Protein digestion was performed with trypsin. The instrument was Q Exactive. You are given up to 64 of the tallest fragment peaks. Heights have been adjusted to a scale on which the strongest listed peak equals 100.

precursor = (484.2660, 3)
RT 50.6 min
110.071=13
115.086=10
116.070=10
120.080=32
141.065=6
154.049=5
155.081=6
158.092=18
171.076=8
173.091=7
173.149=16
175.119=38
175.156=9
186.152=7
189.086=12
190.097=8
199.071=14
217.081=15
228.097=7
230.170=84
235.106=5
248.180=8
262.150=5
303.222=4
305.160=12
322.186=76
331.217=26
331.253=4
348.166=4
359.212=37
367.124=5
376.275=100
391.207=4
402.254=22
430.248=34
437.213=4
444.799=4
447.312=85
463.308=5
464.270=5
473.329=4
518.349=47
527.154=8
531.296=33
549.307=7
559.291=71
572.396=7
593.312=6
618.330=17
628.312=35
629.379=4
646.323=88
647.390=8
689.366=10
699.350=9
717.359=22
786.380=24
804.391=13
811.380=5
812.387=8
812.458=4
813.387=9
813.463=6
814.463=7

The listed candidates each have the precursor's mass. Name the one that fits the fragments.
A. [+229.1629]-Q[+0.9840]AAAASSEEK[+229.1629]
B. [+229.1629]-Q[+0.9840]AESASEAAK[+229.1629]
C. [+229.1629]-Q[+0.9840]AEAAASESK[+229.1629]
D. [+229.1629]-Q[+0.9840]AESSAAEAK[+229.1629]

Choose B, [+229.1629]-Q[+0.9840]AESASEAAK[+229.1629]. b and y ions matched in the spectrum: 3 for A, 10 for B, 5 for C and 8 for D.

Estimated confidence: almost certain, 99%
Fragment ions: int ES-28 at 189.086; int ES-18 at 199.071; int ES at 217.081; whole tag at 230.170; a1 at 331.217; b1 at 359.212; y1 at 376.275; a2 at 402.254; b2 at 430.248; y2 at 447.312; y3 at 518.349; a3 at 531.296; b3 at 559.291; a4 at 618.330; b4-18 at 628.312; y4-18 at 629.379; b4 at 646.323; y4 at 647.390; a5 at 689.366; b5-18 at 699.350; b5 at 717.359; b6-18 at 786.380; b6 at 804.391